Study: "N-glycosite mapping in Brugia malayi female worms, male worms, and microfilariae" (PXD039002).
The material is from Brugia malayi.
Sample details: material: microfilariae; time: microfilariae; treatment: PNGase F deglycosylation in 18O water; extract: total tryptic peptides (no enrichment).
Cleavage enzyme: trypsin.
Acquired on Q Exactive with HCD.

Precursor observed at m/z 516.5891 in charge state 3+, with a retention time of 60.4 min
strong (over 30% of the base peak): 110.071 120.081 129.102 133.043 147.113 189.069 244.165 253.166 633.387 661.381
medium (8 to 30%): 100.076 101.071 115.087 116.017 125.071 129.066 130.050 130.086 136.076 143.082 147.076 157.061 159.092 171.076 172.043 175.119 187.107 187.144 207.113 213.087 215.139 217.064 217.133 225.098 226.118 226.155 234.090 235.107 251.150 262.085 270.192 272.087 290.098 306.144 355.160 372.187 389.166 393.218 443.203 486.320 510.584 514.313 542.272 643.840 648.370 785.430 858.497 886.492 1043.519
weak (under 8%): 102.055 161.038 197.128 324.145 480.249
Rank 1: C[Carbamidomethyl]TSSDVIHSFAVPK
Certainty: 0.85
Competing matches: nothing close
Formula: C67H106N18O22S
Theoretical neutral mass: 1546.7450 Da
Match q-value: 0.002
Residues whose order the peaks leave open: C1-T2, S3-I7, S9-V12
Explained peaks:
- 110.07: imm H
- 120.08: imm F
- 129.10: y1-H2O
- 130.09: y1-NH3
- 133.04: a1
- 147.11: y1
- 226.16: y2-H2O
- 234.09: a2
- 244.17: y2
- 262.09: b2
- 272.09: internal SSD-H2O
- 290.10: internal SSD
- 306.14: internal SFA
- 389.17: internal SSDV
- 393.22: y7^2+
- 443.20: internal HSFA
- 510.58: precursor-H2O^3+
- 643.84: y12^2+
- 648.37: y6
- 785.43: y7